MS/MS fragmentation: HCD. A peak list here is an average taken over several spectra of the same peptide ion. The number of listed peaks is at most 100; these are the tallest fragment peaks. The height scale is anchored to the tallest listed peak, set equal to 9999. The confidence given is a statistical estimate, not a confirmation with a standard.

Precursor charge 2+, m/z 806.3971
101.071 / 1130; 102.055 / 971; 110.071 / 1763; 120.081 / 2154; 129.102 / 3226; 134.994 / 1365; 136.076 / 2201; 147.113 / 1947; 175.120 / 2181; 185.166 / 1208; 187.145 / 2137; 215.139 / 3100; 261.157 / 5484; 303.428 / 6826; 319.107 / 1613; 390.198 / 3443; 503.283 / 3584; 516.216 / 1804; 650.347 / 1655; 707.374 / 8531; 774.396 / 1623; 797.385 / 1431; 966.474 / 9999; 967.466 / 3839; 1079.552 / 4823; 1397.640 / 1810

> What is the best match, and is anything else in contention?
ITGNM(+15.99)IC(+57.02)VGFLEGGK
Posterior probability: 99%

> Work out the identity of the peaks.
147.11 (y1), 261.16 (y3), 390.20 (y4), 503.28 (y5), 650.35 (y6), 707.37 (y7), 966.47 (y9), 1079.55 (y10), 1397.64 (y13), 215.14 (b2), 129.10 (y1-H2O), 516.22 (b5-NH3), 187.15 (a2), 774.40 (p-CH4SO^2), 797.39 (p-H2O^2), 319.11 (int GNM(+15.99)), 102.06 (E immonium), 120.08 (F immonium), 967.47 (y9 13C)